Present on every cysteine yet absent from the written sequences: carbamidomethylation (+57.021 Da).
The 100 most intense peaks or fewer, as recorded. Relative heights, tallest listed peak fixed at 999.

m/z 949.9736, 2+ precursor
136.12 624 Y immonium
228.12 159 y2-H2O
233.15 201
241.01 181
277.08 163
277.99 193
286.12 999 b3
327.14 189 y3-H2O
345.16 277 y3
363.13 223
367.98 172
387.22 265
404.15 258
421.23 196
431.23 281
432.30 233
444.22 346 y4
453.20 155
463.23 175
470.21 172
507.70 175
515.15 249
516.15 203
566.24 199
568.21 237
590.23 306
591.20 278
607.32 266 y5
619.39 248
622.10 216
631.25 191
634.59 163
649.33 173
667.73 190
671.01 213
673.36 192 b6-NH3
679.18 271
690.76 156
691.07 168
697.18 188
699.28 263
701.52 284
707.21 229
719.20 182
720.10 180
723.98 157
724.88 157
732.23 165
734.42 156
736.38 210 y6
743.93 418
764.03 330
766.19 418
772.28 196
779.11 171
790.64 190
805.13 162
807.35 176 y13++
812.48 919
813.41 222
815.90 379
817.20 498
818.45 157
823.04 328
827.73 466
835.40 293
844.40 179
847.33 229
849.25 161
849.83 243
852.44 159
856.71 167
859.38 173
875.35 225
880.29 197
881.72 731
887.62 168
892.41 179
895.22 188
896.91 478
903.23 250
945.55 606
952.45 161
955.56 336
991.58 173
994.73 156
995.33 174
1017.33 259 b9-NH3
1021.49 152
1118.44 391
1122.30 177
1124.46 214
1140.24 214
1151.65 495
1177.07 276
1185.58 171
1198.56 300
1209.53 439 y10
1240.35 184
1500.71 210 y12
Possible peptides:
1. GEVIYQSQEEEYVVVK - high
Molecular formula: C85H131N19O30
Bond coverage: 7 of 15
Taxon: Trichodesmium erythraeum
Observed mass: 1897.933 Da

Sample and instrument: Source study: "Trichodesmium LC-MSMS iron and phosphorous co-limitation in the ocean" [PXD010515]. The sample analysed here came from Trichodesmium erythraeum IMS101. Sample details: strain: IMS101. The proteins had been digested by trypsin. Mass spectrometer: Orbitrap Fusion. Fragment m/z values are accurate only to about 0.5.